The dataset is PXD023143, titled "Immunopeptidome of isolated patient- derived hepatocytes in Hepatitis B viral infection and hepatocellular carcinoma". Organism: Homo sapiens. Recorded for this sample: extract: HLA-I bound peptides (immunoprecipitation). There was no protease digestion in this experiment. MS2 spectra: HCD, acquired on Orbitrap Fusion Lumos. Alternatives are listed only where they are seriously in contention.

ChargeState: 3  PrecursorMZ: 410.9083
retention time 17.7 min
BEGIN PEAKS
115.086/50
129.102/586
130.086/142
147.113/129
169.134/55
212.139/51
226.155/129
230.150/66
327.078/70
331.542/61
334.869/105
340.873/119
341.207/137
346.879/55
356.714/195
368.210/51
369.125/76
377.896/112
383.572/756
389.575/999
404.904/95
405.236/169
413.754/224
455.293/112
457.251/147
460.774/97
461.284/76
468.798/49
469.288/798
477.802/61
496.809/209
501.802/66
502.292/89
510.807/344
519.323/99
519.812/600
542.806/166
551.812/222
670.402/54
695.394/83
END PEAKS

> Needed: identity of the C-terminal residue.
Lysine [K].

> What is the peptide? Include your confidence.
RVSNVRPKM(ox)K (0.99)

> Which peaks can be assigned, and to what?
- 389.575: parent-CH4SO+++
- 469.288: b8++
- 129.102: y1-H2O
- 356.714: b6++
- 405.236: b7++
- 542.806: b9++
- 457.251: b4
- 130.086: y1-NH3
- 147.113: y1
- 460.774: b8-NH3++
- 404.904: parent-H2O+++
- 695.394: b6-NH3
- 230.150: y2-CH4SO

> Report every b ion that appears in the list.
b4, b6, b7, b8 and b9.

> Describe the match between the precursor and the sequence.
A theoretical m/z of 410.9082 puts the error at +0.3 ppm.

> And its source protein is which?
USP6 N-terminal-like protein (USP6NL, Q92738), residues 526 to 535.